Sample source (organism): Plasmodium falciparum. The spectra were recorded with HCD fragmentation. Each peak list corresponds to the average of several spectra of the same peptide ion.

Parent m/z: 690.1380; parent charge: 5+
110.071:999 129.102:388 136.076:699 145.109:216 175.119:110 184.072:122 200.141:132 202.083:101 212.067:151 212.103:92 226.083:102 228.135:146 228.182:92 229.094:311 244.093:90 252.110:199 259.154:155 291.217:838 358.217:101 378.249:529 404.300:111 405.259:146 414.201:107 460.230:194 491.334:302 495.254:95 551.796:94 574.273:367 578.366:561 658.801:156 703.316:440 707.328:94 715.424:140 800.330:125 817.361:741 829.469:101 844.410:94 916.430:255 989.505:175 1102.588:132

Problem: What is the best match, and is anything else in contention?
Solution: [iTRAQ4plex]-NSNNENVPNHNINHFNNNIIC[Carbamidomethyl]NHSISK[iTRAQ4plex] (99%)

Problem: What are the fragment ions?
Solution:
110.071 imm H
145.109 cleaved tag
184.072 SN-H2O internal
200.141 NI-CO internal
202.083 SN internal
212.103 PN internal
226.083 NE-H2O internal
228.135 NI internal
229.094 NN internal
244.093 NE internal
252.110 NH internal
259.154 b1
291.217 y1
358.217 y5^2
378.249 y2
460.230 b3
491.334 y3
495.254 y7^2
551.796 y8^2
574.273 b4
578.366 y4
703.316 b5
715.424 y5
800.330 b6-NH3
817.361 b6
829.469 y6
916.430 b7
989.505 y7
1102.588 y8

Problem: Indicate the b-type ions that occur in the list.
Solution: b1, b3, b4, b5, b6 and b7.

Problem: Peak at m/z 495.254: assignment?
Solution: Peak at m/z 495.254, assigned y7^2: the last 7 residues (CNHSISK), charge 2+.

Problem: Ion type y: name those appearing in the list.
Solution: y1, y2, y3, y4, y5, y6, y7 and y8.